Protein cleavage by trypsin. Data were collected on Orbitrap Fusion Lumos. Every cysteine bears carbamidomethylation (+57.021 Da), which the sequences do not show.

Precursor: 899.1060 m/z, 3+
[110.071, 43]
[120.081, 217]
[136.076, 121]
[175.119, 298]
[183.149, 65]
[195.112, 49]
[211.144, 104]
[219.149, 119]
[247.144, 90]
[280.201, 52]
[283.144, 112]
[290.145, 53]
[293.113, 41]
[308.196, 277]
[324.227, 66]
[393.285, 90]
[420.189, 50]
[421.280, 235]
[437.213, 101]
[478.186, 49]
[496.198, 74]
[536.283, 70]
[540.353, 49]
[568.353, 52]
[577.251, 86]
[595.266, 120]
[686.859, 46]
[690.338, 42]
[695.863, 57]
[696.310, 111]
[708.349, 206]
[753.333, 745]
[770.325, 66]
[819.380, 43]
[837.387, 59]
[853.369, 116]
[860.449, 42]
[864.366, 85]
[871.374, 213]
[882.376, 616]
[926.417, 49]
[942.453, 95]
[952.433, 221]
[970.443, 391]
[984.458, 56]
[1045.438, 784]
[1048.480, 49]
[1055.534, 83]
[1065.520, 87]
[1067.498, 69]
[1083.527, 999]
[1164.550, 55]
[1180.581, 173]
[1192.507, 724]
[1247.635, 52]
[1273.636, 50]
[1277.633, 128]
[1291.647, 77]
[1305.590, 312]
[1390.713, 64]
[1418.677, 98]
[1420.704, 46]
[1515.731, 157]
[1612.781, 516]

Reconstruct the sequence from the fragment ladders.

Given a precursor m/z of 899.1060 and a charge of 3+, the neutral mass equals 2694.296 Da.

Stepping through the y ions from the C-terminus, beginning from water plus a proton (19.018):
y1 175.119: +156.101 = R
y2 290.145: +115.026 = D
y3 437.213: +147.068 = F
y4 536.283: +99.070 = V
y5 696.310: +160.027 = C(+57.02)
y6 753.333: +57.023 = G
y7 882.376: +129.043 = E
y8 1045.438: +163.062 = Y
y9 1192.507: +147.069 = F
y10 1305.590: +113.083 = L/I
y11 1418.677: +113.087 = L/I
y12 1515.731: +97.054 = P
y13 1612.781: +97.050 = P
Intact peptide (MH+) less the final y ion: 1082.52 = residues left unassigned

b-ion ladder, read starting at the N-terminus, from a single proton (1.007):
b2 247.144: +246.137 = maybe F + V; order not shown
b? 770.325: +523.181 = residues left unassigned
b? 871.374: +101.049 = T
b? 970.443: +99.069 = V
b? 1083.527: +113.084 = L/I
b? 1180.581: +97.054 = P
b? 1277.633: +97.052 = P
b? 1390.713: +113.080 = L/I

Sequence with mass gaps: <246.137><523.181>TVLPPLLFYEGCVFDR. I and L are not distinguished.

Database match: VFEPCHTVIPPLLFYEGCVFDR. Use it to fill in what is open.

246.137: VF, 246.137 by calculation
523.181: EPC(cam)H, 523.185 by calculation
Total: 2694.297 Da calculated, 2694.296 Da from the precursor.

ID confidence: confident, 99%
Peak assignments: {"175.119": "y1 +R", "290.145": "y2 +D", "437.213": "y3 +F", "536.283": "y4 +V", "696.310": "y5 +C", "753.333": "y6 +G", "882.376": "y7 +E", "1045.438": "y8 +Y", "1192.507": "y9 +F", "1305.590": "y10 +L", "1418.677": "y11 +L", "1515.731": "y12 +P", "1612.781": "y13 +P", "247.144": "b2 +VF", "770.325": "b6", "871.374": "b7 +T", "970.443": "b8 +V", "1083.527": "b9 +I", "1180.581": "b10 +P", "1277.633": "b11 +P", "1390.713": "b12 +L", "695.863": "b12²⁺", "420.189": "y3-NH3", "864.366": "y7-H2O", "853.369": "b7-H2O", "952.433": "b8-H2O", "1065.520": "b9-H2O", "686.859": "b12-H2O²⁺", "219.149": "a2", "942.453": "a8", "1055.534": "a9", "183.149": "internal IP-CO", "195.112": "internal PP", "211.144": "internal IP", "293.113": "internal YE", "308.196": "internal IPP", "324.227": "internal PLL", "421.280": "internal IPPL", "496.198": "internal PCHT", "595.266": "internal PCHTV", "708.349": "internal PCHTVI", "110.071": "imm. H", "120.081": "imm. F", "136.076": "imm. Y"}